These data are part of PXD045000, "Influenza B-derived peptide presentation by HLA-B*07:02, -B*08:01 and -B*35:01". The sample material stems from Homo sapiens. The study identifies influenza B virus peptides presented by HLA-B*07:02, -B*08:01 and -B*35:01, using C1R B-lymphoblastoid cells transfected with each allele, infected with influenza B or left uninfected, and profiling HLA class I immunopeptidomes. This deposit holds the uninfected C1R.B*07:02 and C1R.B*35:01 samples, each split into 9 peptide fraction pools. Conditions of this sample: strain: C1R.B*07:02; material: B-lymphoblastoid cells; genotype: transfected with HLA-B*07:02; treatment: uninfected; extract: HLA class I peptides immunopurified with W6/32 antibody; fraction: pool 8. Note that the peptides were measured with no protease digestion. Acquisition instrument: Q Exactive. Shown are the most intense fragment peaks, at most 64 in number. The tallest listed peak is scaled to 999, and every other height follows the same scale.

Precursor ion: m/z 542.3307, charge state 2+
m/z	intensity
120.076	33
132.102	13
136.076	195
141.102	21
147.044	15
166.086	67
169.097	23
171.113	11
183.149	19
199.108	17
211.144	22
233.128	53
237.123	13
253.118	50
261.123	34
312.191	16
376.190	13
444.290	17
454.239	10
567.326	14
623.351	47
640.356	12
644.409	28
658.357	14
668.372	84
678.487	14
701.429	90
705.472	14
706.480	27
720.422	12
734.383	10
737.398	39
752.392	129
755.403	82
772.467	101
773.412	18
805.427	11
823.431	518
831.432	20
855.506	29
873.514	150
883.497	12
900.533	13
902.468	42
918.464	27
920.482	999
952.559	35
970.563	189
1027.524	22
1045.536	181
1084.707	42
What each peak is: y10 = 970.56, y9 = 873.51, y8 = 772.47, y7 = 701.43, b10 = 952.56, y9-H2O = 855.51, y6 = 644.41, b2 = 211.14, a2 = 183.15, y4 = 444.29, b3 = 312.19, y1 = 132.10
Peptide candidates:
1. LPTAGTVGRVL | 0.99
PTMs: none
Chemical formula: C48H86N14O14
Mass error: +1.9 ppm
Cleavages seen: 7 of 10
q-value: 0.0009
Protein: Histone-lysine N-methyltransferase SETD1A (SETD1A, O15047)
Residues: 785-795
Protein's organism: Homo sapiens
Neutral mass: 1082.647 Da
Order not shown by the fragments: T6-V7, G8-V10
Looks chimeric with: YPAERLTSF (2+), giving y1 = 166.09, y2 = 253.12, b2 = 261.12, y5 = 623.35, y6 = 752.39, y7 = 823.43, b7 = 831.43, b8 = 918.46, y8 = 920.48